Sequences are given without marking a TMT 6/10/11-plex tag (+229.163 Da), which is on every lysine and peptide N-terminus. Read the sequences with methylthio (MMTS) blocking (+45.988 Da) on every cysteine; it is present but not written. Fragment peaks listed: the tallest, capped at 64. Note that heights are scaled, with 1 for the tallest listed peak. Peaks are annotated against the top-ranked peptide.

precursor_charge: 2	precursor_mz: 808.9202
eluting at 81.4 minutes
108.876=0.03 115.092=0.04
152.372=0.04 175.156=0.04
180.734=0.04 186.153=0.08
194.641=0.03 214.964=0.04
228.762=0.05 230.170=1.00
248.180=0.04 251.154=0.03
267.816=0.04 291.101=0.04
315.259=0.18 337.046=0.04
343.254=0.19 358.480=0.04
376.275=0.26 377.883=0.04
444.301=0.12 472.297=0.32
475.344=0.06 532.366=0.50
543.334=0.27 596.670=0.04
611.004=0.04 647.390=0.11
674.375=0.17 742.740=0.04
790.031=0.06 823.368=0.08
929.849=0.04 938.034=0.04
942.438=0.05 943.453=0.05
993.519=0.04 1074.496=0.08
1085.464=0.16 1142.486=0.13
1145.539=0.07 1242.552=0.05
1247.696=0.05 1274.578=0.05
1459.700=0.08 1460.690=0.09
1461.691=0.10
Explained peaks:
y1 376.275
y2 475.344
y3 532.366
y4 647.390
y6 943.453
y7 1074.496
y8 1145.539
y9 1274.578
b1 343.254
b2 472.297
b3 543.334
b4 674.375
b5 823.368
b7 1085.464
b8 1142.486
a1 315.259
a2 444.301
tag ion 230.170
Peptide candidates:
  LEAMCFDGVK (99%)
PTMs: only the fixed ones | Backbone bonds with an ion: 9 of 9 | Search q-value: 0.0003

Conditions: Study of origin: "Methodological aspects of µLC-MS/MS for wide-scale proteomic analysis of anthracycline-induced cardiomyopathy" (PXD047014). Sample from Oryctolagus cuniculus. Sample details: strain: New Zealand White; material: left ventricular myocardium; tmt channels: daunorubicin-treated and saline control, 3 animals each. Digest: trypsin. The mass spectrometer used was Q Exactive, with HCD as the fragmentation method.